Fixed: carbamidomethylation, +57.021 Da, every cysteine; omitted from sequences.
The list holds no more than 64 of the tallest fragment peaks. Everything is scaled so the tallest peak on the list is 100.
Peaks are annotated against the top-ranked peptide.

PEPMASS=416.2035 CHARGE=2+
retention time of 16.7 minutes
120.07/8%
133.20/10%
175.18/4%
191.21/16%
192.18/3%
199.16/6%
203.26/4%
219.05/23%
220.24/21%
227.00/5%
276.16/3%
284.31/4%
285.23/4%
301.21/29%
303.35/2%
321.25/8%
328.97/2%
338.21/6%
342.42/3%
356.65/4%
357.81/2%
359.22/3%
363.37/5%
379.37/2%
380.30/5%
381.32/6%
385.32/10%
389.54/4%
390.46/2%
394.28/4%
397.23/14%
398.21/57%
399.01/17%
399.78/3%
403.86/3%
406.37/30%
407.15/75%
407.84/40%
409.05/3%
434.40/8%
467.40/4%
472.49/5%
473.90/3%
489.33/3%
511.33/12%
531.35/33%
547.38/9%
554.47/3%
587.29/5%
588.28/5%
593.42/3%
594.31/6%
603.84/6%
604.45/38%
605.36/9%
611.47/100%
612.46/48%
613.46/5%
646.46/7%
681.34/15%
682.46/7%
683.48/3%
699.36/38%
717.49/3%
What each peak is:
133.20 → y1 +N
321.25 → y3 +TS
434.40 → y4 +L
531.35 → y5 +P
301.21 → b2 +YH
398.21 → b3 +P
511.33 → b4 +L
699.36 → b6 +TS
380.30 → b3-H2O
594.31 → b5-H2O
681.34 → b6-H2O
407.15 → p-H2O++
399.01 → b3 M+1
682.46 → b6-H2O M+1
Assignment: YHPLTSN [near certain]
Molecular formula: C37H54N10O12
Calculated mass: 830.3923 Da
Precursor mass error: +0.2 ppm
Bonds covered: 4 of 6
Precursor neutral mass: 830.392 Da
Order taken from the database: Y1-H2, T5-S6

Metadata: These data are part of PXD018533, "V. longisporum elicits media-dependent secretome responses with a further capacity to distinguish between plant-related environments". Sample source (organism): Verticillium longisporum. Sample details: strain: Vl43; material: culture supernatant (exoproteome); medium: simulated xylem medium; time: 4 days in test medium after 4 days pre-culture. Proteolysis was carried out with trypsin. Which instrument and fragmentation? LTQ Orbitrap Velos and CID. Fragment masses are of low resolution, good to about 0.5 m/z.